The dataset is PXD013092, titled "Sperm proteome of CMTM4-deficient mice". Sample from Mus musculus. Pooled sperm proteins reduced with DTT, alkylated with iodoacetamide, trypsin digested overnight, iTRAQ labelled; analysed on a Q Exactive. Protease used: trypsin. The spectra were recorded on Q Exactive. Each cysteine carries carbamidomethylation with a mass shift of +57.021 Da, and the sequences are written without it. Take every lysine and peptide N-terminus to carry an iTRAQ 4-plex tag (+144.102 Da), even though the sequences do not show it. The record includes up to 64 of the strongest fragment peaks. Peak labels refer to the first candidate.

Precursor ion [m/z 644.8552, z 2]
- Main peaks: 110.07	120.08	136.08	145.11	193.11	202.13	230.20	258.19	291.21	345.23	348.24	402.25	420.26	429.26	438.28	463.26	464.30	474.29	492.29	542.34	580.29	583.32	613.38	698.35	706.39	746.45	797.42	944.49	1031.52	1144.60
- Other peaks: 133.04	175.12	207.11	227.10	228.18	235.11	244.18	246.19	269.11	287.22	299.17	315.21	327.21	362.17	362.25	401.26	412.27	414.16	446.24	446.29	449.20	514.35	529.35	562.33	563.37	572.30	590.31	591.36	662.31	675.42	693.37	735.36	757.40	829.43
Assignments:
y1 291.21
y3 583.32
whole tag 145.11
y4 698.35
y2 420.26
b5 706.39
y7 1031.52
b3 492.29
a3 464.30
y5 797.42
b1 258.19
y2-H2O 402.25
a1 230.20
y6 944.49
b2 345.23
Y immonium 136.08
F immonium 120.08
b3-H2O 474.29
b4 591.36
internal-SF 235.11
internal-SF-CO 207.11
b2-H2O 327.21
internal-SFVD 449.20
a4 563.37
internal-FVD 362.17
Match: LSFVDYEK [near certain]
Mods: only the fixed ones
Elemental formula: C55[13C]6H93N11[15N]2O17
Calculated monoisotopic mass: 1287.6954 Da
Error: +0.3 ppm
Intensity explained: 59%
Bonds covered: 7 of 7
Protein match: Calaxin (Clxn, Q9D3N2)
Residues: 166-173
Taxon: Mus musculus
Stretches of unproven order: none